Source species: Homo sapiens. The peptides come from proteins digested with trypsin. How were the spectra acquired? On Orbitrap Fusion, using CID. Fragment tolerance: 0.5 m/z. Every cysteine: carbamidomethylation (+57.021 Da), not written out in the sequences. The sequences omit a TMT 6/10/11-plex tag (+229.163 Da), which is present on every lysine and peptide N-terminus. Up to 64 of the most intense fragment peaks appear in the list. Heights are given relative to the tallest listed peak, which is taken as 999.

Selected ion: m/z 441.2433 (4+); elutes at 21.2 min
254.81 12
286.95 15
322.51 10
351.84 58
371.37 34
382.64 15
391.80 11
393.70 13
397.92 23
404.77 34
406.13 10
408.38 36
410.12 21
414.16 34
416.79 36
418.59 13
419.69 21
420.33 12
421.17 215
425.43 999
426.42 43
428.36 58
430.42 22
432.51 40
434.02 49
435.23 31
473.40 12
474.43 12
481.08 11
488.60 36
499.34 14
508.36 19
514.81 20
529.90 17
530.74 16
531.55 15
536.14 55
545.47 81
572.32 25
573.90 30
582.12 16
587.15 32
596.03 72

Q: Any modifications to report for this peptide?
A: Yes. Present: oxidation on M9.

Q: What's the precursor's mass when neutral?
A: First m/z − 1.00728, then × 4: 1760.944 Da.

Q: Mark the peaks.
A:
- y4, 572.32
- b5^2, 545.47

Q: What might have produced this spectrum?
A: KDLCNTHLM(+15.99)R, 99%

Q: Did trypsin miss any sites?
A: Missed sites: 1, after K1.

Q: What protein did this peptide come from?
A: DNA-dependent protein kinase catalytic subunit (PRKDC, P78527), residues 1361 to 1370.

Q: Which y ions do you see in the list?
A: y4.

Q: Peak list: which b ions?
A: b5.